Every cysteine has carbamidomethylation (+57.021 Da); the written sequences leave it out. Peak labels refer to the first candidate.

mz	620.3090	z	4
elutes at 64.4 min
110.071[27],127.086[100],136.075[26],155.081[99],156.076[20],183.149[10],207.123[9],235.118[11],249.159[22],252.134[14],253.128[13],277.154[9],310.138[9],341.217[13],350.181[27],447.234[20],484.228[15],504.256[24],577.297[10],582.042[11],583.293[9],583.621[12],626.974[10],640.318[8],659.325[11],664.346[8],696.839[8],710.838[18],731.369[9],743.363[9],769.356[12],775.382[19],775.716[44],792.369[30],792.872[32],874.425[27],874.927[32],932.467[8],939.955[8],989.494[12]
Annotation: y1 (156.076) | y2 (253.128) | y3 (350.181) | y4 (447.234) | y5 (504.256) | y9 (932.467) | y10 (989.494) | y15^2 (769.356) | y17^2 (874.425) | y23^3 (775.382) | b2 (155.081) | b3 (252.134) | b8 (731.369) | y2-H2O (235.118) | a2 (127.086) | internal-PPD (310.138) | internal-PPDGPL (577.297) | internal-PHGPPP (583.293) | H immonium (110.071) | y23^3 M+1 (775.716) | y17^2 M+1 (874.927)
Peptide matches: {"GPPPDGPLPLGPCPHGPPPHGPPPH": "90%"}
PTMs: only the fixed ones | Molecular formula: C114H164N32O29S | Theoretical neutral mass: 2477.2063 Da | Error: +0.3 ppm | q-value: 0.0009 | Protein: Histidine-rich glycoprotein (hrg, A0A915VF08) | Location: 324-348 | Taxon: Equus caballus | Peptide ends: one end was not made by the enzyme

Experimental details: Organism of origin: Equus caballus. The study compares the protein composition and the site-specific N-glycosylation of four commercial pregnant mare serum gonadotropin (equine chorionic gonadotropin) products by proteomics. Each product is one run, analysed for protein identification and glycopeptides. 50 µg of each product digested by modified FASP (3K MWCO filter, DTT reduction, iodoacetamide alkylation) with trypsin or GluC for 16 h, C18 ZipTip desalting; LC-MS/MS on Q Exactive. Sample details: material: pregnant mare serum gonadotropin product; product: company D. The peptides result from digestion with trypsin. The instrument used was Q Exactive.